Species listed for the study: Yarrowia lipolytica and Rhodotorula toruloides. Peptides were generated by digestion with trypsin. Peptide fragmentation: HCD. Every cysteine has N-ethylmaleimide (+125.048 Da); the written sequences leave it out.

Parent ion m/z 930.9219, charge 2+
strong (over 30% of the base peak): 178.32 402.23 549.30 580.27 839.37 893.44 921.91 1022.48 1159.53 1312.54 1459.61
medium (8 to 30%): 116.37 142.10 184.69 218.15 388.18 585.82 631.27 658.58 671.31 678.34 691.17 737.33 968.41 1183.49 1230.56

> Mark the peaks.
218.15 = y2; 388.18 = b3; 402.23 = y4; 549.30 = y5; 580.27 = y11++; 631.27 = b5; 671.31 = y13-NH3++; 678.34 = y6; 737.33 = y14++; 839.37 = b7; 893.44 = y9; 921.91 = prec-H2O++; 968.41 = b8; 1022.48 = y10; 1159.53 = y11; 1183.49 = b11; 1230.56 = y12; 1312.54 = b12; 1459.61 = b13

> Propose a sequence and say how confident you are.
[-17.0265]-QYIDQAHESGAEFPSAK
Chance of being right: 99%
Other contenders: n/a

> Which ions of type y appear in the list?
y2, y4, y5, y6, y9, y10, y11, y12 and y14.

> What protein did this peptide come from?
RHTO0S04e05754g1_1 (RHTO0S_04e05754g, A0A061API3, Rhodotorula toruloides), residues 864 to 880 (other genes whose proteins hold it: 1).

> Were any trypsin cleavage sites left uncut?
No missed sites.